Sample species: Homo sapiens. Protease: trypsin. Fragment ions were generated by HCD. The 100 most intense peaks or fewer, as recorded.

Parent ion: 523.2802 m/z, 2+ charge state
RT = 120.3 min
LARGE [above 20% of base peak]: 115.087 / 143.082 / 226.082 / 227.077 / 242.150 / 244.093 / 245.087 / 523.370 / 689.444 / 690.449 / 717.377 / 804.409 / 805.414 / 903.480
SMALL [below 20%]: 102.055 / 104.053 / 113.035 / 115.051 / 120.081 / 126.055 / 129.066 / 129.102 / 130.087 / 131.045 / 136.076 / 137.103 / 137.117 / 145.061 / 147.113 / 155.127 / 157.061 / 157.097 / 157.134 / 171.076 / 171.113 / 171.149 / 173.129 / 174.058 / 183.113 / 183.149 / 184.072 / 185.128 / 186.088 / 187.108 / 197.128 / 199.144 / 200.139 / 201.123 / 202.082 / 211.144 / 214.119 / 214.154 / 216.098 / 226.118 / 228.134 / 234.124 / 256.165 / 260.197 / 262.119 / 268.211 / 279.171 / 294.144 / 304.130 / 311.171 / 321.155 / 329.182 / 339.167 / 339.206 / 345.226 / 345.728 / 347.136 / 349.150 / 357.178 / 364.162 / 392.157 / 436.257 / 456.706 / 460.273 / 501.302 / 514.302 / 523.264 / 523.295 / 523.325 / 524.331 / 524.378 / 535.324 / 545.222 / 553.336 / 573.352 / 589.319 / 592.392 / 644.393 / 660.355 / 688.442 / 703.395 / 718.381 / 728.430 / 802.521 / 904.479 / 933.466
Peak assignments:
mz,ion
147.113,y1 +K
260.197,y2 +L
460.273,y4 +AE
589.319,y5 +E
660.355,y6 +A
717.377,y7 +G
804.409,y8 +S
903.480,y9 +V
143.082,b1 +[+43.0058]-V
242.150,b2 +V
329.182,b3 +S
129.102,y1-H2O
130.087,y1-NH3
311.171,b3-H2O
115.087,a1
214.154,a2
216.098,internal-SGA
102.055,immonium E
718.381,y7 iso1
805.414,y8 iso1
904.479,y9 iso1
Call: [+43.0058]-VVSGAEAELK [secure]
Elemental formula: C44H76N12O17
Theoretical neutral mass: 1044.5451 Da
Explained intensity: 38%
Cleavages seen: 8 of 9
Residues whose order the peaks leave open: A7-E8